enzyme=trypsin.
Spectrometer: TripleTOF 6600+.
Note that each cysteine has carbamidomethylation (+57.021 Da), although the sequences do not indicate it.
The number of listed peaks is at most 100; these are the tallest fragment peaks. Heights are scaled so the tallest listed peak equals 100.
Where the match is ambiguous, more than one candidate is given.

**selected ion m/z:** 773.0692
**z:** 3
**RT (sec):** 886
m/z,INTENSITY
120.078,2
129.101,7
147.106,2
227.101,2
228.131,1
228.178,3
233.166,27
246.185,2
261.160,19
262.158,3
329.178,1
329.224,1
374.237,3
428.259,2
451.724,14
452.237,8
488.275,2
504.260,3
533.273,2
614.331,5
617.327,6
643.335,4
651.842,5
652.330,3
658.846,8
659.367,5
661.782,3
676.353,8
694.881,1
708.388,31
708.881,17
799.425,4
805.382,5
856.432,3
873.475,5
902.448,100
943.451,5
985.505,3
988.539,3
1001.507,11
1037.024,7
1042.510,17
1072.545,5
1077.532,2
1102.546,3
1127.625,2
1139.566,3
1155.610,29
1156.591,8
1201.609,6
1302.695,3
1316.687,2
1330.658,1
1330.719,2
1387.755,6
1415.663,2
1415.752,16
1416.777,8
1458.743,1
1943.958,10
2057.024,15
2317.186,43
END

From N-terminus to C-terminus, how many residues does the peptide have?
Number of residues: 20.

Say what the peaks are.
246.185 y2, 504.260 y4, 676.353 y6, 805.382 y7, 902.448 y8, 451.724 y8^2, 1001.507 y9, 1072.545 y10, 1201.609 y11, 1943.958 y17, 2057.024 y18, 1102.546 y19^2, 261.160 b2, 374.237 b3, 617.327 b5, 873.475 b7, 1316.687 b11, 658.846 b11^2, 1415.752 b12, 708.388 b12^2, 129.101 y1-H2O, 614.331 b10-H2O^2, 1077.532 b19-NH3^2, 233.166 a2, 1387.755 a12, 2317.186 precursor, 227.101 internal PE, 120.078 Imm-F

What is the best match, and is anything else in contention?
IFINEKQDKEAVPEATEEVK (secure, 99%)

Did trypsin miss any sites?
The missed-cleavage count is 2, with no cut after K6 and K9.